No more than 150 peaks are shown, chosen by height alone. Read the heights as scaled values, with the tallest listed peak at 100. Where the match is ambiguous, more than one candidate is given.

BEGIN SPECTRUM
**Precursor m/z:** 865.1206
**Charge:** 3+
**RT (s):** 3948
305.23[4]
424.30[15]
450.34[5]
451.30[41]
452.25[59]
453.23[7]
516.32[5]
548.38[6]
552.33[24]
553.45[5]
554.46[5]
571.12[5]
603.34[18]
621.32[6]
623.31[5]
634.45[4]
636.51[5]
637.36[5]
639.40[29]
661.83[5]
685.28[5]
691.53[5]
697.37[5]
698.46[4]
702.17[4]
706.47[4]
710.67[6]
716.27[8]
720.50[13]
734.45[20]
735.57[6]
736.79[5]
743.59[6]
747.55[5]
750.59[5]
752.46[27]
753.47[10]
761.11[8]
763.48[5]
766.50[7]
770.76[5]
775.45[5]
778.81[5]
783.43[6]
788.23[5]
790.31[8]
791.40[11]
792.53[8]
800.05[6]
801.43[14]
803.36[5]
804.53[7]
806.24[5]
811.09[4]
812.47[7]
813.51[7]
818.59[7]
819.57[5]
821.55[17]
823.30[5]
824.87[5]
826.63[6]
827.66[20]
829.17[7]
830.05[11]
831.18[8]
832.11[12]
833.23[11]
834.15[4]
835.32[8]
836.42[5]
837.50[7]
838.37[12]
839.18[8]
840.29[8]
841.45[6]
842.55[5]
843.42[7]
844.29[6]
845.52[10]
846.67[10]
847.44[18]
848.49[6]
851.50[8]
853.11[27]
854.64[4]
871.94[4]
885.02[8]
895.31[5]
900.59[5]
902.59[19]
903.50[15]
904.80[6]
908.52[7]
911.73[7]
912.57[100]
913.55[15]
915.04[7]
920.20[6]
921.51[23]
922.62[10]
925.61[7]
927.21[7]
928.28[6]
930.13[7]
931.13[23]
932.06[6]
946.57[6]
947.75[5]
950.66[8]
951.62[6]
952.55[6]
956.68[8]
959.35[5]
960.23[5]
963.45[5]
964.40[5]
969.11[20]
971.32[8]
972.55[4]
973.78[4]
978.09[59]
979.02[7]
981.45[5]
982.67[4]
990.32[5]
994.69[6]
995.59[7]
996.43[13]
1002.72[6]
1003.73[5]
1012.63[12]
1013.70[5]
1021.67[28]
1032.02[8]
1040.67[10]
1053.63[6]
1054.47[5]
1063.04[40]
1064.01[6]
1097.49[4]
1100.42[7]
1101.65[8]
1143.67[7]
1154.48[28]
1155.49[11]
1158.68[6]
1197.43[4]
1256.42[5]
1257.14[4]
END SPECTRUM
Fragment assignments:
451.30 → y1
552.33 → y2
639.40 → y3
752.46 → y4
851.50 → y5
952.55 → y6
720.50 → y11²⁺
1101.65 → y19²⁺
996.43 → b7
1154.48 → b9
821.55 → b14²⁺
921.51 → b16²⁺
978.09 → b17²⁺
1021.67 → b18²⁺
734.45 → y4-H2O
912.57 → b16-H2O²⁺
969.11 → b17-H2O²⁺
1012.63 → b18-H2O²⁺
1063.04 → b19-H2O²⁺
553.45 → y2 13C
735.57 → y4-H2O 13C
753.47 → y4 13C
1155.49 → b9 13C
What it could be: {"[TMTpro]-SADSTTEGTPADGFTVLSTK[TMTpro]": "near certain, 99%"}
Modified residues: a TMTpro tag on the N-terminus and a TMTpro tag on K20 | Monoisotopic mass: 2592.3416 Da | Mass error: -0.6 ppm | Backbone bonds with an ion: 9 of 19 | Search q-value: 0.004 | Protein: Core histone macro-H2A.1 (MACROH2A1, O75367) | Protein positions: 170-189 | Species: Homo sapiens | Order taken from the database: A2-E7, G8-T9, P10-F14

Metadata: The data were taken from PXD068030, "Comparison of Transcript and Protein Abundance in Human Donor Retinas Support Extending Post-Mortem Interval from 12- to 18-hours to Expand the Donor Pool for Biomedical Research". Organism of origin: Homo sapiens. Digestion of the proteins employed trypsin. Recorded with CID fragmentation (instrument: Orbitrap Eclipse). Fragments were measured at unit resolution, so match them within 0.5 m/z.